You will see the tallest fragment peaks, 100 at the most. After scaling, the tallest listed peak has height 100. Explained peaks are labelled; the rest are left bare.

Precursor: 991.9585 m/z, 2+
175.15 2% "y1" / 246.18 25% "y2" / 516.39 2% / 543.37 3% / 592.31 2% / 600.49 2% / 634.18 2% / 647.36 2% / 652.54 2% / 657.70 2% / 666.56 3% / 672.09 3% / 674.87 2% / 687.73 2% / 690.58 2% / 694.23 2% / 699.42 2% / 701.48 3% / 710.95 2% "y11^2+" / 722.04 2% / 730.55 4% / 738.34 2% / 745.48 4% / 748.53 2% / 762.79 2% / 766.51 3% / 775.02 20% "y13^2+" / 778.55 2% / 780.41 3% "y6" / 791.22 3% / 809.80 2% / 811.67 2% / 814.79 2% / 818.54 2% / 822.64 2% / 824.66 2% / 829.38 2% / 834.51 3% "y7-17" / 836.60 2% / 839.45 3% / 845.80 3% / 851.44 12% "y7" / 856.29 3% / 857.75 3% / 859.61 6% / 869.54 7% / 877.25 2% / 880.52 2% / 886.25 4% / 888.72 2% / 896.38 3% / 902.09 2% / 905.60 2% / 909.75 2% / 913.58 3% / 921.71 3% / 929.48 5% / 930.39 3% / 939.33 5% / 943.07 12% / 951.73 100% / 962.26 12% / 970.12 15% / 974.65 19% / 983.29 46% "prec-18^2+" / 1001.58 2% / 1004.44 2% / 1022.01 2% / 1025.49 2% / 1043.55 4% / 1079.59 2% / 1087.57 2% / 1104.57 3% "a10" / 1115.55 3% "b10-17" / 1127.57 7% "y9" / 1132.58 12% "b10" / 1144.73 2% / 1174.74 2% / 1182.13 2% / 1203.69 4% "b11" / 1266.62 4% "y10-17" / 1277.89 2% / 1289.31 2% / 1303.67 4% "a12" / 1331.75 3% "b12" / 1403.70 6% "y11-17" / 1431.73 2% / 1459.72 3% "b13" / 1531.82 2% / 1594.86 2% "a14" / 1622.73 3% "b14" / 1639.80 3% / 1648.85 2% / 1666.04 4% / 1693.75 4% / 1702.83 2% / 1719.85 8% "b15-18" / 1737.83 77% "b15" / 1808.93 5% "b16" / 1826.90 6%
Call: FTGEGAHRFEAQQYDAR [99%]
Modifications: none; Theoretical neutral mass: 1981.9031 Da; Precursor error: -0.3 ppm; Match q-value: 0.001; Precursor neutral mass: 1981.902 Da; Residues the ladder does not order: F1-E4, G5-A6, H7-R8, F9-E10

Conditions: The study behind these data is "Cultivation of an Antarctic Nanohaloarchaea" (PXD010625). The study cultivates the Antarctic nanohaloarchaeon Candidatus Nanohaloarchaeum antarcticus and shows it depends on the haloarchaeal host Halorubrum lacusprofundi. Proteomics of an enrichment co-culture rich in the nanohaloarchaeon assessed its metabolic pathways and the very large SPEARE protein. Protein from one culture was separated by gel electrophoresis into molecular-weight slices, and each slice was analysed. Recorded for this sample: run type: fraction series; organism: Candidatus Nanohaloarchaeum antarcticus with Halorubrum lacusprofundi (enrichment co-culture); material: cells (whole cell protein extract); extract: SDS-PAGE gel slice, in-gel trypsin digest; fraction: gel slice below 52 kDa. Proteolysis: trypsin. Mass spectrometer: Orbitrap Fusion Lumos. Expect fragment mass errors of up to 0.5 m/z.